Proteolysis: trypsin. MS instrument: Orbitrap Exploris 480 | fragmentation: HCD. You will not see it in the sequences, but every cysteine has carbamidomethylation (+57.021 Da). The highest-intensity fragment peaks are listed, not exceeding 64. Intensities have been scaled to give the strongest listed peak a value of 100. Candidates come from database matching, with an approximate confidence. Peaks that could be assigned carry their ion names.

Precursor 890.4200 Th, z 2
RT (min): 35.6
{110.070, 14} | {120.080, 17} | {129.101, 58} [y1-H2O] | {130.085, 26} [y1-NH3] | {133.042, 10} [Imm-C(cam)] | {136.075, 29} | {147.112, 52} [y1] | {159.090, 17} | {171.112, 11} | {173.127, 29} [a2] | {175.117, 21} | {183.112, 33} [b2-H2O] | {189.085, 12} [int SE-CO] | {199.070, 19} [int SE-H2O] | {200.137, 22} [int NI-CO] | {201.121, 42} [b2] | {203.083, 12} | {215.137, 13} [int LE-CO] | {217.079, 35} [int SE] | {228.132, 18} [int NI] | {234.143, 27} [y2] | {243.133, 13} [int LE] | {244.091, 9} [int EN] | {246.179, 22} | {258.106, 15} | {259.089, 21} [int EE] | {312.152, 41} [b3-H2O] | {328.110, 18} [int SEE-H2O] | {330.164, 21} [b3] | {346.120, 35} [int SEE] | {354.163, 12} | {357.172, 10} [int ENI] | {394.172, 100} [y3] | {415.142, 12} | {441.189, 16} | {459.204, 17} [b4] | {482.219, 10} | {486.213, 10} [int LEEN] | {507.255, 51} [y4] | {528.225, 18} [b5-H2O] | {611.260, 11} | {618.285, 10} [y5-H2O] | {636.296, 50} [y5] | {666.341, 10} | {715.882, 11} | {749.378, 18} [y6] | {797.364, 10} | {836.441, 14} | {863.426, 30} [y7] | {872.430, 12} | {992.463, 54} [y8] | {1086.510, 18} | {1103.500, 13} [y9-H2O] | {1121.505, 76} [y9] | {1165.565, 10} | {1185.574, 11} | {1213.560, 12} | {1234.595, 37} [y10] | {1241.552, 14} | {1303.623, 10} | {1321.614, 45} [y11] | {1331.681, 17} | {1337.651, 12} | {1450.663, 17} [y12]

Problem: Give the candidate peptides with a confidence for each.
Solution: LSEESLEENIEICSK (99%)

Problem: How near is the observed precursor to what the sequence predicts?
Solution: The deviation from the calculated m/z of 890.4195 is +0.6 ppm.

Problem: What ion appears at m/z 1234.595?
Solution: The peak at m/z 1234.595 belongs to y10, i.e. the last 10 residues (LEENIEICSK), charge 1+.

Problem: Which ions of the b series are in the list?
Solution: b2, b3 and b4.

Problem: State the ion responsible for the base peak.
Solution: The ion y3 gives the peak at m/z 394.172; it corresponds to the last 3 residues (CSK), charge 1+.